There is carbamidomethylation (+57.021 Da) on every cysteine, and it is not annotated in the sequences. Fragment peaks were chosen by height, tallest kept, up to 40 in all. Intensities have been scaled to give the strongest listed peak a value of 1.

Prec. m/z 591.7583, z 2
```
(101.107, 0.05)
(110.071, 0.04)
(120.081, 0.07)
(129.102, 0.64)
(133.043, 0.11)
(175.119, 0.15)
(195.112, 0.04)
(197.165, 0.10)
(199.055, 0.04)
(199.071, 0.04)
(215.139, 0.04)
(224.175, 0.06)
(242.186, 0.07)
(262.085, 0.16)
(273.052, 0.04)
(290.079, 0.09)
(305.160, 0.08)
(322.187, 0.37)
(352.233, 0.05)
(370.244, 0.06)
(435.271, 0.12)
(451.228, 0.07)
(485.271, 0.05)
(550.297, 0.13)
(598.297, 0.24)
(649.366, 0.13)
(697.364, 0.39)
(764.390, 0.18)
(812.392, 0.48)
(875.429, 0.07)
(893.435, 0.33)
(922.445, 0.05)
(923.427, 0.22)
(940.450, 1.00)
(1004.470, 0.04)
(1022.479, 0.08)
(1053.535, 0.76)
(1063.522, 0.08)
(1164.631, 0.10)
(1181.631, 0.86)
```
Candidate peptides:
1. CEEDVDLFR: 99%
Chemical formula: C49H75N13O19S | Cleavages seen: 8 of 8 | Order taken from the database: none
Explained peaks: immonium F 120.081; a1 133.043; y1 175.119; a2 262.085; b2 290.079; y2-NH3 305.160; y2 322.187; y3 435.271; y4 550.297; y5 649.366; y6 764.390; y7-H2O 875.429; y7 893.435; y8-H2O 1004.470; y8 1022.479
Likely also present: KLQDVFEFR, 2+, precursor 591.32. Ions: b2 242.186; b3 370.244; y3 451.228; b4 485.271; y4 598.297; y5 697.364; y6 812.392; y7 940.450; y8 1053.535

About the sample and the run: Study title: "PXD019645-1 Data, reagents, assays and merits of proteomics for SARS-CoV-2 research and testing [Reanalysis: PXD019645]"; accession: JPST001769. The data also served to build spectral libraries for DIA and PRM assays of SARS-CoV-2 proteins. The protein sample was treated with trypsin for digestion. Instrument: Orbitrap Fusion Lumos.